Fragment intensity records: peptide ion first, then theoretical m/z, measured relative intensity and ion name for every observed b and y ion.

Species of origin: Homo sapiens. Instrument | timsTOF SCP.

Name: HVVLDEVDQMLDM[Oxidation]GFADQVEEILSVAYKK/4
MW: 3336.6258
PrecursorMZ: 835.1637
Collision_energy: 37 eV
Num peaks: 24
336.203 56 b3
449.287 36 b4
454.230 100 b8²⁺
509.308 24 y4
518.259 51 b9²⁺
564.314 38 b5
583.779 44 b10²⁺
590.335 37 y10²⁺
640.321 77 b11²⁺
693.357 34 b6
695.409 56 y6
703.898 13 y12²⁺
771.352 46 b13²⁺
792.425 39 b7
808.493 49 y7
898.975 31 y16²⁺
907.452 26 b8
972.493 38 y17²⁺
1030.006 29 y18²⁺
1035.510 44 b9
1050.619 32 y9
1086.548 37 y19²⁺
1166.551 23 b10
1179.662 11 y10

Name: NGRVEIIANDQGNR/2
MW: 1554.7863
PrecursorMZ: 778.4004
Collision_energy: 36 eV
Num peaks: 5
474.242 91 y4
556.284 100 b5
887.433 99 y8
1000.517 77 y9
1082.559 68 b10

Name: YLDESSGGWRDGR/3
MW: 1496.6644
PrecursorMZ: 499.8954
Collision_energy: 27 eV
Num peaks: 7
232.140 58 y2
392.182 42 b3
402.199 83 y7²⁺
489.231 80 y9²⁺
553.752 81 y10²⁺
611.266 100 y11²⁺
667.808 76 y12²⁺

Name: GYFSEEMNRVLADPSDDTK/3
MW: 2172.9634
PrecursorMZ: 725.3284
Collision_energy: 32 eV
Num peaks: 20
363.187 76 y3
368.160 47 b3
455.193 50 b4
557.735 42 b9²⁺
565.246 53 y5
584.235 62 b5
607.269 64 b10²⁺
662.299 59 y6
663.811 65 b11²⁺
665.833 7 y12²⁺
713.278 33 b6
777.326 100 y7
795.875 51 y14²⁺
844.318 28 b7
848.363 66 y8
860.396 33 y15²⁺
903.912 85 y16²⁺
961.447 37 y9
977.447 89 y17²⁺
1060.516 6 y10

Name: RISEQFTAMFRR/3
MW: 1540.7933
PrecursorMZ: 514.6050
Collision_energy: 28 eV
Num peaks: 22
305.168 60 y4²⁺
331.220 31 y2
340.687 53 y5²⁺
357.224 39 b3
391.211 100 y6²⁺
464.745 59 y7²⁺
467.243 29 b8²⁺
478.288 28 y3
486.267 28 b4
528.774 58 y8²⁺
532.763 60 b9²⁺
593.295 32 y9²⁺
609.329 51 y4
614.326 77 b5
636.811 50 y10²⁺
680.366 29 y5
684.348 24 b11²⁺
693.353 34 y11²⁺
761.394 37 b6
781.414 24 y6
862.442 12 b7
928.482 25 y7

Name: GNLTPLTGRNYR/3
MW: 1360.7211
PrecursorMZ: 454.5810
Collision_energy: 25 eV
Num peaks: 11
285.156 32 b3
383.701 34 y6²⁺
386.203 26 b4
440.243 11 y7²⁺
452.225 26 y3
488.770 100 y8²⁺
539.294 53 y9²⁺
595.836 41 y10²⁺
596.340 39 b6
697.388 24 b7
766.395 16 y6